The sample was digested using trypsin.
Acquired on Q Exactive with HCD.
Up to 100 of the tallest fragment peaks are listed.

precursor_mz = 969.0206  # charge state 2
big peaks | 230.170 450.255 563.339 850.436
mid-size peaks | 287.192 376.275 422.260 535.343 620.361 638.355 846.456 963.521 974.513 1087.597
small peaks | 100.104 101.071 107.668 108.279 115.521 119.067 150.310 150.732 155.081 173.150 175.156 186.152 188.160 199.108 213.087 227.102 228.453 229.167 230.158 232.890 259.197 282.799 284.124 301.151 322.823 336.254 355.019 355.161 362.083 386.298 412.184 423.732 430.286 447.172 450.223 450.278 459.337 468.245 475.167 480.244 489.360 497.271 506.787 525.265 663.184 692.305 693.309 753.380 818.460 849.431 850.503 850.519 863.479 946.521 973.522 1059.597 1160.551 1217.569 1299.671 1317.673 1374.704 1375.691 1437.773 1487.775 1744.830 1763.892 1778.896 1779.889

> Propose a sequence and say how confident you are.
(tmt)-GYLGPEQLPDC(mmts)LK(tmt)
Chance of being right: 99%
Other possibilities: none in contention

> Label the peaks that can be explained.
230.170 cleaved tag; 850.436 y5; 450.255 b2; 563.339 b3; 974.513 b7; 422.260 a2; 376.275 y1; 638.355 y3; 620.361 b4; 287.192 b1; 1087.597 b8; 846.456 b6; 535.343 a3; 963.521 y6; 1317.673 y9; 946.521 a7; 1374.704 y10; 355.161 int PEQ; 489.360 y2; 259.197 a1; 1059.597 a8; 818.460 a6; 1299.671 b10; 213.087 int PD; 155.081 int GP; 753.380 y4; 227.102 int PE; 284.124 int GPE; 1487.775 y11; 362.083 int PDC(mmts); 475.167 int LPDC(mmts); 199.108 int PE-28; 412.184 int GPEQ; 468.245 int PEQL; 101.071 imm(Q)

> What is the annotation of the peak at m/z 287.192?
The peak at m/z 287.192 comes from b1, that is, the first residue (G), charge 1+.

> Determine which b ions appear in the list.
b1, b2, b3, b4, b6, b7, b8 and b10.

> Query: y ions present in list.
y1, y2, y3, y4, y5, y6, y9, y10 and y11.